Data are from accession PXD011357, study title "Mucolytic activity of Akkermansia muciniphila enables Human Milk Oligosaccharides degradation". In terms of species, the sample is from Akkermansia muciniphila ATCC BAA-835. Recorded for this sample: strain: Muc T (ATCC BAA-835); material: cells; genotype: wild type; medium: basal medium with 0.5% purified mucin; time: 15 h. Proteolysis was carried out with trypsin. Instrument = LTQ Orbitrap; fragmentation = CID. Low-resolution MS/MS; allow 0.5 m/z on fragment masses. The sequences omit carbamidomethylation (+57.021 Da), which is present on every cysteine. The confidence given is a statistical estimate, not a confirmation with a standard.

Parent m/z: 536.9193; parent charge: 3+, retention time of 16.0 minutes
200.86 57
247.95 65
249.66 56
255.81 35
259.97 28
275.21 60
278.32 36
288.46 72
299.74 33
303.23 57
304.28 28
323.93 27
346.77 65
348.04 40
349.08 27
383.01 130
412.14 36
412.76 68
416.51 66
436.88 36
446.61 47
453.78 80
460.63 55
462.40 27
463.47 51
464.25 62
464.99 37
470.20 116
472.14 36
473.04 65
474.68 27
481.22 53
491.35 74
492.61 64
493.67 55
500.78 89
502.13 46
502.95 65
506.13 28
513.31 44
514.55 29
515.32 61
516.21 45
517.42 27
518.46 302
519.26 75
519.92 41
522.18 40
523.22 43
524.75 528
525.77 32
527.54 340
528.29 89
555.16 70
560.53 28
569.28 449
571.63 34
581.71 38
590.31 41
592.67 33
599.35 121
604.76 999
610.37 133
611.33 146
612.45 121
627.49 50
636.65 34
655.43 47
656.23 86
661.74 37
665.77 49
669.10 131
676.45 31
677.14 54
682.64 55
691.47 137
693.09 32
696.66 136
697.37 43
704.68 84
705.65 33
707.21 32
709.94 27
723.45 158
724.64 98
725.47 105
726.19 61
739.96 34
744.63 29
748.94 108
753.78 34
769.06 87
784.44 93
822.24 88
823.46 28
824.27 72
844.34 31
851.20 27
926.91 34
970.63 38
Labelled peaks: {"518.46": "y8++", "569.28": "y9++ +T", "604.76": "y10++ +A", "704.68": "y12++ +AE", "472.14": "b5+"}
Possible peptides:
#1 EAAEATGQYYVNHR, 0.98
PTMs: none
Chemical formula: C69H101N21O24
Precursor error: +2.0 ppm
Share of listed intensity explained: 23%
Cleavages seen: 4 of 13
Protein: Small ribosomal subunit protein uS2 (rpsB, B2UPX6)
Location: 82-95
Measured neutral mass: 1607.736 Da